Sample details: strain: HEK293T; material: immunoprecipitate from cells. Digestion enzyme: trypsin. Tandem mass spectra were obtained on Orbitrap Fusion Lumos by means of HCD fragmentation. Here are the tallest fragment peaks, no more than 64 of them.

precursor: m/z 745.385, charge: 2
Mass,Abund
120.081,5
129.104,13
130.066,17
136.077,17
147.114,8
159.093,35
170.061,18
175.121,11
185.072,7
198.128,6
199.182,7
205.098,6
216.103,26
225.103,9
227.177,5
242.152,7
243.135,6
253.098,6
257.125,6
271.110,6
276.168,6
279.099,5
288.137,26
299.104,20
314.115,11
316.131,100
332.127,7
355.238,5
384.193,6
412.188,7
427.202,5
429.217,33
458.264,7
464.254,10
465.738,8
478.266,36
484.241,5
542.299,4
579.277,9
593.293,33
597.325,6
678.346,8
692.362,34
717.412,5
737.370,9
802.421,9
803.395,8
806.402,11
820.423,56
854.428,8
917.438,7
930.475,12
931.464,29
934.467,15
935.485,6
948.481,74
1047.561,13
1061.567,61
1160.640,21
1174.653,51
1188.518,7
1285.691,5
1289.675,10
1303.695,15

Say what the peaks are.
175.121	y1+
276.168	y2+
478.266	y4+
593.293	y5+
692.362	y6+
820.423	y7+
948.481	y8+
1061.567	y9+
1174.653	y10+
1303.695	y11+
316.131	b2+
429.217	b3+
542.299	b4+
803.395	y7-NH3+
930.475	y8-H2O+
465.738	y8-H2O++
1285.691	y11-H2O+
288.137	a2+
199.182	internal LL-CO
227.177	internal LL
242.152	internal LQ
243.135	internal EL
257.125	internal QQ
355.238	internal LLQ
159.093	imm(W)

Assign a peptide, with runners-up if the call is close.
WELLQQVDTTTR
Confidence: 99%

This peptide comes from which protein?
Keratin, type II cytoskeletal 1 (Krt1, P04104), residues 220 to 231.